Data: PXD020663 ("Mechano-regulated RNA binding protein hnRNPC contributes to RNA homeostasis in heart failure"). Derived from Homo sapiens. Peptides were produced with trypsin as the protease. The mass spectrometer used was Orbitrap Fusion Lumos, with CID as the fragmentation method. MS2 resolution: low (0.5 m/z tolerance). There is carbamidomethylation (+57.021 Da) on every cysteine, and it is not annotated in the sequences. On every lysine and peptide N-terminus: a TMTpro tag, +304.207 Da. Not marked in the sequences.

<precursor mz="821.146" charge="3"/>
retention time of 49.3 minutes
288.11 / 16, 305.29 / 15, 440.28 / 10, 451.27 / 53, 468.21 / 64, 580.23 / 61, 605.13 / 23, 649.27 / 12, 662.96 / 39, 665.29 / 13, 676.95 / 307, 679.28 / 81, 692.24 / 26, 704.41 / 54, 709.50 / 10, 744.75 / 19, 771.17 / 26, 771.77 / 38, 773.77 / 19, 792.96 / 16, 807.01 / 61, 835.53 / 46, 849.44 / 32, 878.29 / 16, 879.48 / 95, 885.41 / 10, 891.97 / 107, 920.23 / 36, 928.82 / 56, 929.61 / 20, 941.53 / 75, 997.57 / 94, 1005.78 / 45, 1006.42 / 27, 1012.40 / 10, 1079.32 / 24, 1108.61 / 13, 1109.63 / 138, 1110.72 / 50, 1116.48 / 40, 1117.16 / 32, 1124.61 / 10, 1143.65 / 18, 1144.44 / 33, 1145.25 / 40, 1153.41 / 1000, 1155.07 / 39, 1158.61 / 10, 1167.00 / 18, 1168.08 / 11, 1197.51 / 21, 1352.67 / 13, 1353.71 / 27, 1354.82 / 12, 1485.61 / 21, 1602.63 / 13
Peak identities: b6++ (676.95); y7 (1109.63); b10++ (891.97); y10++ (879.48); y3 (679.28); b11++ (941.53); b1 (468.21); y2 (580.23); b8++ (807.01); b3 (704.41); y1 (451.27); y7 isotope (1110.72); b9++ (835.53); y8++ (771.77); y5 (849.44); b2 (605.13); b6 (1352.67)
Candidate sequences:
1) YHVSEKPYGIVEK: 99%
Monoisotopic mass: 2460.4198 Da
Intensity explained: 40%
Bond coverage: 10 of 12
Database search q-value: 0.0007
From protein: NADH dehydrogenase [ubiquinone] 1 beta subcomplex subunit 6 (NDUFB6, O95139)
Protein positions: 88-100
Organism: Homo sapiens